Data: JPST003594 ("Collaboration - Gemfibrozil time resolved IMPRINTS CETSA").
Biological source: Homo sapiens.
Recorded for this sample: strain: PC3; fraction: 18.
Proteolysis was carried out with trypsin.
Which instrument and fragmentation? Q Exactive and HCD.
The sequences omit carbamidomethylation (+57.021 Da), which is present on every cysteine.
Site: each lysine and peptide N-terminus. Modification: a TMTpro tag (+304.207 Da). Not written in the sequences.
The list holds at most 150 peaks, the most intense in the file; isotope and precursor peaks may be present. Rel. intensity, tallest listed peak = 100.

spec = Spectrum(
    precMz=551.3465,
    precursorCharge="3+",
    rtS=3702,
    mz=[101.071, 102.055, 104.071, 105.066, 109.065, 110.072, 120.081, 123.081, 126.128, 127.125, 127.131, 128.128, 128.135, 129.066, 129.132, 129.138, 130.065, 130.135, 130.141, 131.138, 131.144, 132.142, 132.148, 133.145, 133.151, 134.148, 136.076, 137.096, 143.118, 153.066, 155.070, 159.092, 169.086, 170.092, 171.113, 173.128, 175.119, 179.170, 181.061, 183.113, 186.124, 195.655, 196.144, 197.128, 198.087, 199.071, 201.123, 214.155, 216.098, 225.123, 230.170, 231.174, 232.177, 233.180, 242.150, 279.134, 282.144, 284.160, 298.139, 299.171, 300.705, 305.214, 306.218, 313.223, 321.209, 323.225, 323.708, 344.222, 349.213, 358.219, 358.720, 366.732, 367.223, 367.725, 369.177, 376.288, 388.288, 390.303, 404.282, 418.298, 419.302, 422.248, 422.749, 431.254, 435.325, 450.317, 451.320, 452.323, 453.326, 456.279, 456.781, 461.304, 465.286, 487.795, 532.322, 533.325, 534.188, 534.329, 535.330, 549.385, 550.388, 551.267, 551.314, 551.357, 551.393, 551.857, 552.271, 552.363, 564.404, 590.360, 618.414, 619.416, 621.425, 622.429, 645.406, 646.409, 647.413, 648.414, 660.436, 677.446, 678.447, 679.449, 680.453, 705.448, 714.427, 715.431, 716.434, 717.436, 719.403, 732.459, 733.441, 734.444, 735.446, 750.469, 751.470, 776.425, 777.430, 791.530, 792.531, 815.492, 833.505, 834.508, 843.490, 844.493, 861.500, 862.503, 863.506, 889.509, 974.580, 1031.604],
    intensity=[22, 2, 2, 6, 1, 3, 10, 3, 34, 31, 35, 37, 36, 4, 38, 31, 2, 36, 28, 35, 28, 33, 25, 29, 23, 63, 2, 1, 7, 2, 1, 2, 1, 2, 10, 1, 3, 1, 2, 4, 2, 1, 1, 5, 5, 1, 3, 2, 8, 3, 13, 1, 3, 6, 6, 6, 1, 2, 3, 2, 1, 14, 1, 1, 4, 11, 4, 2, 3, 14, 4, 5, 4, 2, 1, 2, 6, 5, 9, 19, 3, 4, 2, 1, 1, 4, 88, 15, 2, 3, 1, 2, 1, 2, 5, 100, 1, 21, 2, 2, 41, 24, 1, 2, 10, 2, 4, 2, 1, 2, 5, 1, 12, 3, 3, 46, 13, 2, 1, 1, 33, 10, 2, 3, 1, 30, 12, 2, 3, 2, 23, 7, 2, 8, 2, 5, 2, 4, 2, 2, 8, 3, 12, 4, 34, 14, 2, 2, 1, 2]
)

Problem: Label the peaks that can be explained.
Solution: 451.32 y1 +K; 621.43 y3 +AV; 678.45 y4 +G; 791.53 y5 +L; 418.30 b1 +L; 533.33 b2 +D; 646.41 b3 +L; 733.44 b4 +S; 861.50 b5 +Q; 974.58 b6 +L; 1031.60 b7 +G; 660.44 y4-H2O; 715.43 b4-H2O; 843.49 b5-H2O; 390.30 a1; 618.41 a3; 705.45 a4; 833.51 a5; 129.07 internal-GA; 143.12 internal-LG-CO; 171.11 internal-LG; 173.13 internal-LS-CO; 183.11 internal-LS-H2O; 198.09 internal-SQ-H2O; 201.12 internal-LS; 214.16 internal-QL-CO; 216.10 internal-SQ; 242.15 internal-QL; 299.17 internal-QLG; 101.07 Q immonium; 305.21 whole tag; 126.13 reporter ion; 127.13 reporter ion; 127.13 reporter ion; 128.13 reporter ion; 128.14 reporter ion; 129.13 reporter ion; 129.14 reporter ion; 130.14 reporter ion; 130.14 reporter ion; 131.14 reporter ion; 131.14 reporter ion; 132.14 reporter ion; 132.15 reporter ion; 133.15 reporter ion; 133.15 reporter ion; 134.15 reporter ion; 306.22 whole tag iso1; 419.30 b1 iso1; 452.32 y1 iso1; 453.33 y1 iso2; 534.33 b2 iso1; 535.33 b2 iso2; 619.42 a3 iso1; 622.43 y3 iso1; 647.41 b3 iso1; 648.41 b3 iso2; 679.45 y4 iso1; 680.45 y4 iso2; 716.43 b4-H2O iso1; 717.44 b4-H2O iso2; 734.44 b4 iso1; 735.45 b4 iso2; 792.53 y5 iso1; 834.51 a5 iso1; 844.49 b5-H2O iso1; 862.50 b5 iso1; 863.51 b5 iso2

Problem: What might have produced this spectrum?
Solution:
* LDLSQLGAVK (very strong, 99%)

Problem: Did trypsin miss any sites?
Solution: No.

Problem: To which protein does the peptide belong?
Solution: Tectonin beta-propeller repeat-containing protein 2 (TECPR2, O15040), residues 1208 to 1217.